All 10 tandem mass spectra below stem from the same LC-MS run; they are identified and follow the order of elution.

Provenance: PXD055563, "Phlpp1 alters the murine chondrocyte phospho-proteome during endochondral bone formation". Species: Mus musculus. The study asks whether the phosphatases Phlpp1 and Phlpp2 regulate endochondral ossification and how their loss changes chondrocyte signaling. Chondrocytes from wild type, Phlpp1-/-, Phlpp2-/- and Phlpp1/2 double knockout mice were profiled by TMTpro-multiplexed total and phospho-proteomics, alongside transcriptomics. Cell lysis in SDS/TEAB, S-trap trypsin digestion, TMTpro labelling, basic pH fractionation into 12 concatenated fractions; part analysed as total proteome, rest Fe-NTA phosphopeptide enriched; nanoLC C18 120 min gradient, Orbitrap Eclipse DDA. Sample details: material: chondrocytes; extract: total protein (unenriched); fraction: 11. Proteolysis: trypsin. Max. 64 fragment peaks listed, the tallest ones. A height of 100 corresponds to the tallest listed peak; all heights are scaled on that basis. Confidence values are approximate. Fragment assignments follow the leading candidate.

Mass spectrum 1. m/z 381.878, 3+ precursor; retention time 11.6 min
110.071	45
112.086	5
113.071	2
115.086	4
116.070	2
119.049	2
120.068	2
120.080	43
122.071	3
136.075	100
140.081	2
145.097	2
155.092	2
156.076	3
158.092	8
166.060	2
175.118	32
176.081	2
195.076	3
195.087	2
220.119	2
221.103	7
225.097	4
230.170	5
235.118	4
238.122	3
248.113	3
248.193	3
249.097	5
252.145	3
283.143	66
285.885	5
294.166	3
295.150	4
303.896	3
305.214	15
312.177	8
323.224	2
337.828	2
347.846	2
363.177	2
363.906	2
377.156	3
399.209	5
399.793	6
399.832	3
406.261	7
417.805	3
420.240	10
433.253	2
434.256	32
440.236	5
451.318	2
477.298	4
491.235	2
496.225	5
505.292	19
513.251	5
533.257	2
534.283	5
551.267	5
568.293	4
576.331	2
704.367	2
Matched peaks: [(175.12, "y1"), (312.18, "y2"), (440.24, "y3"), (568.29, "y4"), (434.26, "b1"), (505.29, "b2"), (576.33, "b3"), (158.09, "y1-NH3"), (294.17, "y2-H2O"), (295.15, "y2-NH3"), (551.27, "y4-NH3"), (406.26, "a1"), (477.30, "a2"), (110.07, "imm(H)"), (112.09, "imm(R-NH3)"), (305.21, "whole tag")]
Best match: (tmtpro)-EAAQQHR (0.99)
Share of listed intensity explained: 36% | Bond coverage: 6 of 6 | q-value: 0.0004

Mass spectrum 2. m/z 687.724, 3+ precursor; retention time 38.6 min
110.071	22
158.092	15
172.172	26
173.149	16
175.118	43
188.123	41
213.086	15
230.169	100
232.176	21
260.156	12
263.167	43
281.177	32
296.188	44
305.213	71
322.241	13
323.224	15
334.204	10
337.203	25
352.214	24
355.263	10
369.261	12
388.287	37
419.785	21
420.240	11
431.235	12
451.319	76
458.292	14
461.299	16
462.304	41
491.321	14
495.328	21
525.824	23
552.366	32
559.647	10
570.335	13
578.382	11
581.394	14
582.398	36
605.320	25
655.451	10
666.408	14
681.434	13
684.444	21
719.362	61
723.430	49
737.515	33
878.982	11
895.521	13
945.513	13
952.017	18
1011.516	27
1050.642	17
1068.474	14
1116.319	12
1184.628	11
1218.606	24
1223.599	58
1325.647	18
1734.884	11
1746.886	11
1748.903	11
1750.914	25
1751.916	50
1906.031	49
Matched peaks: [(451.32, "y1"), (552.37, "y2"), (666.41, "y3"), (723.43, "y4"), (1011.52, "y6"), (1223.60, "y8"), (737.52, "b1"), (369.26, "b1^2+"), (419.79, "b2^2+"), (1050.64, "b4"), (525.82, "b4^2+"), (305.21, "whole tag")]
Best match: (tmtpro)-K(tmtpro)TPDC(cam)QGNTK(tmtpro) (0.99)
Share of listed intensity explained: 27% | Bond coverage: 7 of 9 | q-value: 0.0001

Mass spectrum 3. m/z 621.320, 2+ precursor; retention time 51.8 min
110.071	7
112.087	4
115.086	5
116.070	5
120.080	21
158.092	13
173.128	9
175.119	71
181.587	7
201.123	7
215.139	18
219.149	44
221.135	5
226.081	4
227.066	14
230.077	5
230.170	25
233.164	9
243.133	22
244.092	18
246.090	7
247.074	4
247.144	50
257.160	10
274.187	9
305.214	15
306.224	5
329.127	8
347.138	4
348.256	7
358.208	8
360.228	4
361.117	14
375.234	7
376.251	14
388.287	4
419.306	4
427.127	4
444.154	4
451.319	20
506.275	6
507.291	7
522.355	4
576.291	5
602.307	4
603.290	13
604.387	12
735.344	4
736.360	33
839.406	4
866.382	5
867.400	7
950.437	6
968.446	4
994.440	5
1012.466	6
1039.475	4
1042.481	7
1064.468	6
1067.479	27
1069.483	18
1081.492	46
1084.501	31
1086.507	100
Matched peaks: [(175.12, "y1"), (274.19, "y2"), (375.23, "y3"), (506.28, "y4"), (735.34, "y6"), (866.38, "y7"), (376.25, "b1"), (507.29, "b2"), (736.36, "b4"), (867.40, "b5"), (968.45, "b6"), (158.09, "y1-NH3"), (257.16, "y2-NH3"), (358.21, "y3-NH3"), (602.31, "y5-H2O"), (603.29, "y5-NH3"), (950.44, "b6-H2O"), (348.26, "a1"), (839.41, "a5"), (329.13, "NMT-H2O internal"), (347.14, "NMT internal"), (361.12, "MDN internal"), (112.09, "imm(R-NH3)"), (305.21, "whole tag")]
Best match: (tmtpro)-AMDNMTVR (0.99)
Share of listed intensity explained: 31% | Bond coverage: 6 of 7 | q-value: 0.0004

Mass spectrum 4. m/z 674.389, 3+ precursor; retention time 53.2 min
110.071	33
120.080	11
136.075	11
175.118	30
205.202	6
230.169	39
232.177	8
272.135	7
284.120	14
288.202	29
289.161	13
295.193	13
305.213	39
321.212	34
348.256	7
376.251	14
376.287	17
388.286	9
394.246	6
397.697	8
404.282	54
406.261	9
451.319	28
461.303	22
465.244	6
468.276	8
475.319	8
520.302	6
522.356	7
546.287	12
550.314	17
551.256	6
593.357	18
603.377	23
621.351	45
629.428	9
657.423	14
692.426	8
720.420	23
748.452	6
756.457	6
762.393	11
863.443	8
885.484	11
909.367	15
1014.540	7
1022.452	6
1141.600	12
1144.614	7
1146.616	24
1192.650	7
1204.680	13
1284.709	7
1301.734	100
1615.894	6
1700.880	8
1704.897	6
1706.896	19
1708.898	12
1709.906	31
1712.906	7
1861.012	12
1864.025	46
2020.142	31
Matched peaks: [(175.12, "y1"), (288.20, "y2"), (546.29, "y4"), (1204.68, "y7"), (1301.73, "y8"), (1615.89, "y12"), (406.26, "b1"), (550.31, "b3"), (621.35, "b4"), (720.42, "b5"), (1284.71, "y8-NH3"), (593.36, "a4"), (692.43, "a5"), (756.46, "PPK(tmtpro)E internal"), (1014.54, "PPK(tmtpro)EEE internal"), (305.21, "whole tag")]
Best match: (tmtpro)-TSGAVPPK(tmtpro)EEELR (0.99)
Share of listed intensity explained: 34% | Bond coverage: 8 of 12 | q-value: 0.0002

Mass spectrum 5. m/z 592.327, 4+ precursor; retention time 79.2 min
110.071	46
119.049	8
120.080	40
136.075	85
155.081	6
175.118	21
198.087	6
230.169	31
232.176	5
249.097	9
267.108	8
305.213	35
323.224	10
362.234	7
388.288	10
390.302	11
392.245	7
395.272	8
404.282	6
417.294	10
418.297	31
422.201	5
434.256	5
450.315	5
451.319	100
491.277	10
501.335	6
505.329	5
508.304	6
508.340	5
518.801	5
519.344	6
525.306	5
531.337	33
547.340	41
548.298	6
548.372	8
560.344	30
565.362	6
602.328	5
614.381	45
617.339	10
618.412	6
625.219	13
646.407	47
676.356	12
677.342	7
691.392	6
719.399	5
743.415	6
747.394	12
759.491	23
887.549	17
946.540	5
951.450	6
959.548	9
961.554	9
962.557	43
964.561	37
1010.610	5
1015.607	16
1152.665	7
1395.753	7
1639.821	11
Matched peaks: [(451.32, "y1"), (614.38, "y2"), (418.30, "b1"), (547.34, "b2"), (646.41, "b3"), (759.49, "b4"), (887.55, "b5"), (1015.61, "b6"), (1152.67, "b7"), (1395.75, "b9"), (1639.82, "b11"), (390.30, "a1"), (519.34, "a2"), (618.41, "a3"), (249.10, "HE-H2O internal"), (267.11, "HE internal"), (110.07, "imm(H)"), (136.08, "imm(Y)"), (305.21, "whole tag")]
Best match: (tmtpro)-IEVLQQHENEDIYK(tmtpro) (0.99)
Share of listed intensity explained: 52% | Bond coverage: 11 of 13 | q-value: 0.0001

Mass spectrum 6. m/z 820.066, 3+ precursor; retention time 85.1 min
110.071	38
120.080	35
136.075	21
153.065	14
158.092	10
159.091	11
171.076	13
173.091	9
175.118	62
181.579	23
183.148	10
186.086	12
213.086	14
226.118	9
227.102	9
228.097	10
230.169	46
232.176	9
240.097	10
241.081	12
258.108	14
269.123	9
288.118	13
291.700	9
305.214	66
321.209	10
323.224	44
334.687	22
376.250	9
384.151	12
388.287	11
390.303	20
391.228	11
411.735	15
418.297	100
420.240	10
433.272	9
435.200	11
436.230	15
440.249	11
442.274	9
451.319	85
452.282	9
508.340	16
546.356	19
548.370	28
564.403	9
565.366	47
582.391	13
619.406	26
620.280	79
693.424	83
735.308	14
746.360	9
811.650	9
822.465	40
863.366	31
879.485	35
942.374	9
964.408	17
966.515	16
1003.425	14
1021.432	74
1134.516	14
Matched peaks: [(175.12, "y1"), (435.20, "y3"), (620.28, "y5"), (735.31, "y6"), (863.37, "y8"), (964.41, "y9"), (1021.43, "y10"), (1134.52, "y11"), (418.30, "b1"), (565.37, "b2"), (693.42, "b3"), (822.47, "b4"), (879.49, "b5"), (966.52, "b6"), (158.09, "y1-NH3"), (1003.43, "y10-H2O"), (390.30, "a1"), (173.09, "TA internal"), (186.09, "GQ internal"), (240.10, "QE-H2O internal"), (258.11, "QE internal"), (288.12, "TAD internal"), (120.08, "imm(F)"), (305.21, "whole tag")]
Best match: (tmtpro)-LFQEGSTADALGTGADGQMER (0.99)
Share of listed intensity explained: 55% | Bond coverage: 14 of 20 | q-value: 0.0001

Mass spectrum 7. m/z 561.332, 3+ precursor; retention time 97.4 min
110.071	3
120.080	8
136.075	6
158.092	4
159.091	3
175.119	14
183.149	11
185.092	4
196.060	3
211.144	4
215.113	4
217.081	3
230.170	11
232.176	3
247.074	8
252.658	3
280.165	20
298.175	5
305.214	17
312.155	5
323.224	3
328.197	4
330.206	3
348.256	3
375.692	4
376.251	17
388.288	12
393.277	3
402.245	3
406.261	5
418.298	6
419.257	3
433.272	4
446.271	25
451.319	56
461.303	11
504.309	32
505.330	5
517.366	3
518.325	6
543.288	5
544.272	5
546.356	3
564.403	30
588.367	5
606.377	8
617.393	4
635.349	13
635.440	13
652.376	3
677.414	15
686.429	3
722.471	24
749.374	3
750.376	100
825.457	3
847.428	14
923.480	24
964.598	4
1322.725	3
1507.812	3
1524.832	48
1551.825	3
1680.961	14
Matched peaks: [(451.32, "y1"), (564.40, "y2"), (635.44, "y3"), (722.47, "y4"), (376.25, "b1"), (504.31, "b2"), (635.35, "b3"), (750.38, "b4"), (847.43, "b5"), (348.26, "a1"), (183.15, "PL-CO internal"), (211.14, "PL internal"), (247.07, "MD internal"), (280.17, "PLS-H2O internal"), (298.18, "PLS internal"), (305.21, "whole tag")]
Best match: (tmtpro)-AQMDPLSALK(tmtpro) (0.99)
Share of listed intensity explained: 53% | Bond coverage: 9 of 9 | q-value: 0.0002

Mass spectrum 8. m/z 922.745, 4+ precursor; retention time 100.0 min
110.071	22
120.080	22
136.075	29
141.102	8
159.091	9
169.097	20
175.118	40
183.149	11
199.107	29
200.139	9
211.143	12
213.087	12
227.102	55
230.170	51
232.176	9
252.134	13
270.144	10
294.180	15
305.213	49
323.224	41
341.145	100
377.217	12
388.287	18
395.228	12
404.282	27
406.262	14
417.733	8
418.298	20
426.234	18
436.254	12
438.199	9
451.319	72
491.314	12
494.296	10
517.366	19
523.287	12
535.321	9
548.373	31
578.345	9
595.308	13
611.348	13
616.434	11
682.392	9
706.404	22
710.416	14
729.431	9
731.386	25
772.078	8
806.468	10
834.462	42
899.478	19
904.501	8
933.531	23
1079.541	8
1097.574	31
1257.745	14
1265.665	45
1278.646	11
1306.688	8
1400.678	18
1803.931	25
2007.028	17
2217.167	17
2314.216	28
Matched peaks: [(175.12, "y1"), (731.39, "y7"), (899.48, "y9"), (1097.57, "y11"), (1265.67, "y13"), (1803.93, "y19"), (404.28, "b1"), (491.31, "b2"), (578.35, "b3"), (706.40, "b4"), (834.46, "b5"), (933.53, "b6"), (1278.65, "b9"), (806.47, "a5"), (252.13, "PAT-H2O internal"), (270.14, "PAT internal"), (294.18, "PPV internal"), (395.23, "PPVT internal"), (494.30, "PPVTV internal"), (305.21, "whole tag")]
Best match: (tmtpro)-VSSQQVSEELPPVTVPAPATTPAPTPAPASMAVR (0.90)
Share of listed intensity explained: 33% | Bond coverage: 13 of 33 | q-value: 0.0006

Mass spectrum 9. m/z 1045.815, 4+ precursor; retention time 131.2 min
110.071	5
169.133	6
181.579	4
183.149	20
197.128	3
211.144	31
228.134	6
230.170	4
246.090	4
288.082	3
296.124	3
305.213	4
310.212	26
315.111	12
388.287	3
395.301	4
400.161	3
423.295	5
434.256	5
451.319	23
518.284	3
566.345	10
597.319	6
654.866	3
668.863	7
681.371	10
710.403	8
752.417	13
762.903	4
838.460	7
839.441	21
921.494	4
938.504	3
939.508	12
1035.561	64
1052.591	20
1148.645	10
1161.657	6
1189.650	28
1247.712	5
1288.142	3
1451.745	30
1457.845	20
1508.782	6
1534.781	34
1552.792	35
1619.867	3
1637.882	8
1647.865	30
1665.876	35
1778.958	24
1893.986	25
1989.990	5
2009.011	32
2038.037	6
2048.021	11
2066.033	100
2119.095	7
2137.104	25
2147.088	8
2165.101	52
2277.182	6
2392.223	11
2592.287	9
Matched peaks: [(451.32, "y1"), (566.35, "y2"), (681.37, "y3"), (839.44, "y5"), (938.50, "y6"), (1035.56, "y7"), (518.28, "y7^2+"), (1148.65, "y8"), (1247.71, "y9"), (1457.85, "y11"), (434.26, "b1"), (597.32, "b2"), (710.40, "b3"), (838.46, "b4"), (939.51, "b5"), (1052.59, "b6"), (1189.65, "b7"), (668.86, "b8^2+"), (1451.75, "b9"), (1552.79, "b10"), (1665.88, "b11"), (1778.96, "b12"), (1893.99, "b13"), (2009.01, "b14"), (2066.03, "b15"), (2165.10, "b16"), (2392.22, "b18"), (921.49, "b5-H2O"), (1534.78, "b10-H2O"), (1647.87, "b11-H2O"), (2048.02, "b15-H2O"), (2147.09, "b16-H2O"), (2592.29, "b20-H2O"), (1161.66, "a7"), (1637.88, "a11"), (2038.04, "a15"), (2137.10, "a16"), (169.13, "PV-CO internal"), (183.15, "IP-CO internal"), (197.13, "PV internal"), (211.14, "IP internal"), (228.13, "IN internal"), (246.09, "NM internal"), (288.08, "DDG internal"), (310.21, "PIV internal"), (400.16, "HFD internal"), (423.30, "IPIV internal"), (110.07, "imm(H)"), (305.21, "whole tag")]
Best match: (tmtpro)-EYLQTLHFDTLLDDGVINMSIPIVLPVSADDK(tmtpro) (0.99)
Share of listed intensity explained: 92% | Bond coverage: 26 of 31 | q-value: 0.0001

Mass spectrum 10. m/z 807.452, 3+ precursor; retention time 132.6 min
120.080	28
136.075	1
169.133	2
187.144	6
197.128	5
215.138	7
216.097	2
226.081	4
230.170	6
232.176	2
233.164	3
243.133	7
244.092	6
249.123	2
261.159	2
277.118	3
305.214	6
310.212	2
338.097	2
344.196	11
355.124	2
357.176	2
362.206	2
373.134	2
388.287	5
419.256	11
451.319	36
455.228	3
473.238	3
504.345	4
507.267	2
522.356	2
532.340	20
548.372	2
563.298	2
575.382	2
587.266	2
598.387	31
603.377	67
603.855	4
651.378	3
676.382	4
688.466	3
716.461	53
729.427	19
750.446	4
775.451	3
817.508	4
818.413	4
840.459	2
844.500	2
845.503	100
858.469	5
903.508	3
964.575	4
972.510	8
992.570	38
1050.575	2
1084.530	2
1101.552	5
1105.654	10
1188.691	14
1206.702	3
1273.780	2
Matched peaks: [(451.32, "y1"), (598.39, "y2"), (729.43, "y3"), (858.47, "y4"), (972.51, "y5"), (1101.55, "y6"), (419.26, "b1"), (532.34, "b2"), (603.38, "b3"), (716.46, "b4"), (845.50, "b5"), (992.57, "b6"), (1105.65, "b7"), (1206.70, "b8"), (840.46, "y4-H2O"), (1084.53, "y6-NH3"), (1188.69, "b8-H2O"), (504.35, "a2"), (575.38, "a3"), (688.47, "a4"), (817.51, "a5"), (964.58, "a6"), (187.14, "LT-CO internal"), (197.13, "LT-H2O internal"), (215.14, "LT internal"), (216.10, "EN-CO internal"), (226.08, "EN-H2O internal"), (233.16, "FL-CO internal"), (243.13, "IE internal"), (244.09, "EN internal"), (249.12, "EF-CO internal"), (261.16, "FL internal"), (277.12, "EF internal"), (344.20, "FLT-H2O internal"), (355.12, "ENE-H2O internal"), (357.18, "LEN internal"), (362.21, "FLT internal"), (373.13, "ENE internal"), (120.08, "imm(F)"), (305.21, "whole tag")]
Best match: (tmtpro)-NIAIEFLTLENEMFK(tmtpro) (0.99)
Share of listed intensity explained: 89% | Bond coverage: 14 of 14 | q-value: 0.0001